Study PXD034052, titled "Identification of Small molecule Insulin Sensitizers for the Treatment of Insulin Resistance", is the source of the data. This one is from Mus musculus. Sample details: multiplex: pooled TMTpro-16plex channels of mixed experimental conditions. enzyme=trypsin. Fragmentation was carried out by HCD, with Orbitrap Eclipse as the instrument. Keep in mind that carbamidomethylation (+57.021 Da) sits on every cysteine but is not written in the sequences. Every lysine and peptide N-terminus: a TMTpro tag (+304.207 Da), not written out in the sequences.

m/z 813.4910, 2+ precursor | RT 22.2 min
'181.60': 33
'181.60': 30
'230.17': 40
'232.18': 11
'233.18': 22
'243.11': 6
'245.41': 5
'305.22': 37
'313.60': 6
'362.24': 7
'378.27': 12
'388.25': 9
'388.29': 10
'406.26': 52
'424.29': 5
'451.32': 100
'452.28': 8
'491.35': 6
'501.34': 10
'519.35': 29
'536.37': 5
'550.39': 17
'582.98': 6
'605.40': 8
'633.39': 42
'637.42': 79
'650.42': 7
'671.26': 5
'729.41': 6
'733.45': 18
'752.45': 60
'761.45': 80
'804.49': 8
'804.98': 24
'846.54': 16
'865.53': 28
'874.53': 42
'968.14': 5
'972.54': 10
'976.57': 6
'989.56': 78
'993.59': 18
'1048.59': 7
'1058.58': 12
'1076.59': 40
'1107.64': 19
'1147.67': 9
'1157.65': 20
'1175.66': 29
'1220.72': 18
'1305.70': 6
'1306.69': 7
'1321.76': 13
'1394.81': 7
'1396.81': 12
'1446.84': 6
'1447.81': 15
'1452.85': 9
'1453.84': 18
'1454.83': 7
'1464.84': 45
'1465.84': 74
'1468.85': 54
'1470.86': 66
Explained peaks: 451.32 -> y(1), 550.39 -> y(2), 637.42 -> y(3), 752.45 -> y(4), 865.53 -> y(5), 993.59 -> y(6), 1107.64 -> y(7), 1220.72 -> y(8), 406.26 -> b(1), 519.35 -> b(2), 633.39 -> b(3), 761.45 -> b(4), 874.53 -> b(5), 989.56 -> b(6), 1076.59 -> b(7), 1175.66 -> b(8), 976.57 -> y(6)-NH3, 501.34 -> b(2)-H2O, 972.54 -> b(6)-NH3, 1058.58 -> b(7)-H2O, 1157.65 -> b(8)-H2O, 378.27 -> a(1), 491.35 -> a(2), 605.40 -> a(3), 733.45 -> a(4), 846.54 -> a(5), 1147.67 -> a(8), 804.49 -> parent-H2O^2, 804.98 -> parent-NH3^2, 243.11 -> NQ internal, 305.22 -> tag ion
Putative peptide: TLNQIDSVK (confident)
Modifications: only the fixed ones
Molecular formula: C59[13C]14H126N14[15N]4O22
Calculated mass: 1624.9645 Da
Error: +1.8 ppm
Explained intensity: 62%
Bond coverage: 8 of 8
Protein's organism: Bos taurus
Observed mass: 1624.967 Da
Residues whose order the peaks leave open: none